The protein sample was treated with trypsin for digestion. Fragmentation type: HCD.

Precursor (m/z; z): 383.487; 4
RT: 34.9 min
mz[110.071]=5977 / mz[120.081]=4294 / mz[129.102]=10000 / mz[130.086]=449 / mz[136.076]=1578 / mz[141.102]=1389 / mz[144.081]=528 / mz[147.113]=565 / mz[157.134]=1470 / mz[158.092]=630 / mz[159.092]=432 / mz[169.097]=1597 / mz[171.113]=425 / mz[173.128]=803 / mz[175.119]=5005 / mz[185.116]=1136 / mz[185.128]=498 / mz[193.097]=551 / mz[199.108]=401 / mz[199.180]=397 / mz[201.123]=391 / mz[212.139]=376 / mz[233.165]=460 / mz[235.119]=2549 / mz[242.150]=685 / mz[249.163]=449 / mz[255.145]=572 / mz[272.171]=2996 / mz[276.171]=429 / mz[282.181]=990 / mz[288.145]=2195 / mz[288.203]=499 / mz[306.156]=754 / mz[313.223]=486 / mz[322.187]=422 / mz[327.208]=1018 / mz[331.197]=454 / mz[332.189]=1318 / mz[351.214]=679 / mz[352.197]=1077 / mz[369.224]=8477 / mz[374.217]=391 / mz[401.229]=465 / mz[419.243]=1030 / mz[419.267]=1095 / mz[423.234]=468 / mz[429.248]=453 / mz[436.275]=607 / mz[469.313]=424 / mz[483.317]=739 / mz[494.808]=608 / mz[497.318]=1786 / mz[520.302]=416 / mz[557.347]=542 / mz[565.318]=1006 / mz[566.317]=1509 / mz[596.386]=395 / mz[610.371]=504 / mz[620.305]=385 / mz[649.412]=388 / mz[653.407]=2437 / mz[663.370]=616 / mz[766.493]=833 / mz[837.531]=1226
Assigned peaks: y1 (175.12), y2 (272.17), y3 (369.22), y3^2 (185.12), y4 (497.32), y4^2 (249.16), y5 (596.39), y6 (653.41), y6^2 (327.21), y7 (766.49), y8 (837.53), y8^2 (419.27), y9^2 (483.32), b2 (235.12), b3 (306.16), b4 (419.24), y1-NH3 (158.09), y2-NH3 (255.15), y3-H2O (351.21), y3-NH3 (352.20), b3-H2O (288.15), b4-H2O (401.23), b7-H2O^2 (374.22), int(PA-CO) (141.10), int(AL-CO) (157.13), int(PA) (169.10), int(IG) (171.11), int(AL) (185.13), int(AIG) (242.15), int(FK) (276.17), int(PAL) (282.18), int(KAI) (313.22), int(PALF) (429.25), int(PALFK) (557.35), immonium H (110.07), immonium F (120.08)
Top hit: HPALFKAIGVKPPR, probability 99%
Molecular formula: C73H119N21O15 | Matched intensity: 68% | Measured neutral mass: 1529.919 Da | Order taken from the database: H1-P2